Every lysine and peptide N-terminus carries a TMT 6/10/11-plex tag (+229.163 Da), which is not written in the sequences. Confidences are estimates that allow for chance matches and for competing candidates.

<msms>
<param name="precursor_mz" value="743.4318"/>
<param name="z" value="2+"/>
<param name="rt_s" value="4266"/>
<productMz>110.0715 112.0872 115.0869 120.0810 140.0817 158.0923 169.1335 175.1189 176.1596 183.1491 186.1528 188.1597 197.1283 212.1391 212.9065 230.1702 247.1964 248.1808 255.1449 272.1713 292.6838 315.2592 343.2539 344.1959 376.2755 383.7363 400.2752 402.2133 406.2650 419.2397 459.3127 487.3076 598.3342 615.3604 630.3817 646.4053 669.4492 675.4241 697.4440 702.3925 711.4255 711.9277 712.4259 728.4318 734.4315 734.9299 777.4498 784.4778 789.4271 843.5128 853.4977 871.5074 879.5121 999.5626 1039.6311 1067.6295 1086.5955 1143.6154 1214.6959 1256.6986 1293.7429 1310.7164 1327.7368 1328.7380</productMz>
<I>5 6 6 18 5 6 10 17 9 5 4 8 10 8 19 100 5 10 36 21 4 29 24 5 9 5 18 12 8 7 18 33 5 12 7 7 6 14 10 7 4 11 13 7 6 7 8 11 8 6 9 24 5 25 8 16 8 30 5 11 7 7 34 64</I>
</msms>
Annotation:
175.12	y_1
272.17	y_2
419.24	y_3
615.36	y_5
702.39	y_6
789.43	y_7
999.56	y_9
1086.60	y_10
1143.62	y_11
343.25	b_1
400.28	b_2
487.31	b_3
697.44	b_5
784.48	b_6
871.51	b_7
1067.63	b_9
1214.70	b_10
158.09	y_1-NH3
255.14	y_2-NH3
402.21	y_3-NH3
598.33	y_5-NH3
853.50	b_7-H2O
1293.74	b_11-H2O
315.26	a_1
459.31	a_3
669.45	a_5
843.51	a_7
1039.63	a_9
734.43	parent-H2O(2+)
169.13	int. PV-CO
197.13	int. PV
344.20	int. PVF
112.09	imm(R-NH3)
120.08	imm(F)
230.17	whole tag
734.93	parent-H2O(2+) isotope
Top candidate: LGSPLSSPVFPR
P(correct): 99%
Chemical formula: C66[13C]4H113N16[15N]O18
Precursor error: -4.3 ppm
Matched intensity: 66%
Measured neutral mass: 1484.849 Da

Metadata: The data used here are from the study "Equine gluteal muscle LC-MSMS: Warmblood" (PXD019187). This sample is of Equus caballus origin. Recorded for this sample: strain: Warmblood; material: gluteus medius muscle; mixed groups: myofibrillar myopathy and control horses in one TMT10 set; extract: RIPA buffer protein extract, tryptic peptides. The peptides come from proteins digested with trypsin. The measurements were made on Q Exactive HF.